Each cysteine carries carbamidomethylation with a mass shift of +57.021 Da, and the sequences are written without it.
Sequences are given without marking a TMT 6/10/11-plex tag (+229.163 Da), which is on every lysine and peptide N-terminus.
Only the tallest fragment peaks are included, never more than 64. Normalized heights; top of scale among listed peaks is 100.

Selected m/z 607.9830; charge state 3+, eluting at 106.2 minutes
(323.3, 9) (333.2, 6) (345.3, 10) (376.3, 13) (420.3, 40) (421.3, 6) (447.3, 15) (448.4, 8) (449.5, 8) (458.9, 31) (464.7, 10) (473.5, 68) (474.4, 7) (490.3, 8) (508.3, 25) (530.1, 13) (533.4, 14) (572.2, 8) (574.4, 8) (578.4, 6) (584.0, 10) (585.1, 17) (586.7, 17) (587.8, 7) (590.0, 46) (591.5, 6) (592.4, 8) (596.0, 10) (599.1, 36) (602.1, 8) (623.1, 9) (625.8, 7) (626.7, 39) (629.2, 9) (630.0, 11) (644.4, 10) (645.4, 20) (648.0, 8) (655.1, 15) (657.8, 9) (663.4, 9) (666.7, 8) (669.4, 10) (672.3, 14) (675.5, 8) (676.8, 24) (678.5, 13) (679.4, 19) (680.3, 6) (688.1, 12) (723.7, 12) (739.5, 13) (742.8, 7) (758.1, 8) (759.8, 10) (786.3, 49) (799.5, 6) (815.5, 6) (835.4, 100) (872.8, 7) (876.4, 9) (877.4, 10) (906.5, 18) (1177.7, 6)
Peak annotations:
y10 2+: 590.0
y8 2+: 458.9
y4: 508.3
y5: 645.4
b6: 906.5
b11 2+ or y13 2+: 739.5
y3 or b1: 345.3
b4: 644.4
b10 2+: 657.8
parent-H2O 3+: 602.1
y4-H2O: 490.3
b9: 1177.7
y7: 815.5
Putative peptide: N[+0.9840]GLEFDTGIHYIGR (98%)
PTMs: deamidation on N1
Calculated monoisotopic mass: 1820.9260 Da
Intensity explained: 21%
Backbone bonds with an ion: 5 of 13
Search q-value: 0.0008
Species: Homo sapiens
Stretches of unproven order: N1-E4, F5-D6, G8-I9, Y11-R14

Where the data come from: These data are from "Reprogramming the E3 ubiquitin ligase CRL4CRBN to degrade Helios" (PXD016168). organism=Homo sapiens. Conditions of this sample: run type: fraction series; strain: Jurkat; material: cells; health: T-cell acute lymphoblastic leukemia cell line; time: 4 hours; tmt channels: vehicle (DMSO) x3, ALV1 1 µM, ALV2 1 µM; fraction: 22. Proteins were digested with trypsin. Fragmentation was carried out by CID, with Orbitrap Fusion Lumos as the instrument. MS2 resolution: low (0.5 m/z tolerance).